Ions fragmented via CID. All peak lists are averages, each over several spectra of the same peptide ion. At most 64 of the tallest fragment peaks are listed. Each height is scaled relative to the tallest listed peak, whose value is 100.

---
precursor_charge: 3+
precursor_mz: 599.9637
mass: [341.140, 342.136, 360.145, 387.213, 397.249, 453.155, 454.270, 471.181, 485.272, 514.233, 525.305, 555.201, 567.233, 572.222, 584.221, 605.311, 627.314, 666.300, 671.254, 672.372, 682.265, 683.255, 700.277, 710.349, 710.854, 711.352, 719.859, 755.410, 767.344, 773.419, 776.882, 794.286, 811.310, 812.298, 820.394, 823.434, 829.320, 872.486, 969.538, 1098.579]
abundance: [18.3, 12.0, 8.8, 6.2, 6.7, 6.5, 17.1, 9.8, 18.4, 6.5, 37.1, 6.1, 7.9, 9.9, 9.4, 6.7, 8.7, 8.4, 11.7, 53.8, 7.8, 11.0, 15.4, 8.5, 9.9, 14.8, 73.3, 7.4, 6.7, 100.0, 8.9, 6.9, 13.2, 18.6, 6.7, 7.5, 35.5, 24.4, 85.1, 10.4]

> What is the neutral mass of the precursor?
1796.869 Da, the result of (m/z minus 1.00728) times 3.

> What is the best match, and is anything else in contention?
SASNPDQEPVTFAGHLK
Est. probability: 99%

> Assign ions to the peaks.
341.140 = internal PDQ, 342.136 = b4-18, 360.145 = b4, 387.213 = y7^2, 397.249 = y3, 454.270 = y4, 485.272 = y9^2, 525.305 = y5, 555.201 = b6-17, 567.233 = internal PDQEP, 572.222 = b6, 605.311 = y11-17^2, 666.300 = internal PDQEPV, 672.372 = y6, 682.265 = b7-18, 683.255 = b7-17, 700.277 = b7, 710.854 = y13-18^2, 711.352 = y13-17^2, 719.859 = y13^2, 755.410 = y7-18, 773.419 = y7, 776.882 = y14^2, 811.310 = b8-18, 812.298 = b8-17, 820.394 = y15^2, 829.320 = b8, 872.486 = y8, 969.538 = y9, 1098.579 = y10

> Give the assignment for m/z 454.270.
The peak at m/z 454.270 belongs to y4, i.e. the last 4 residues (GHLK), charge 1+.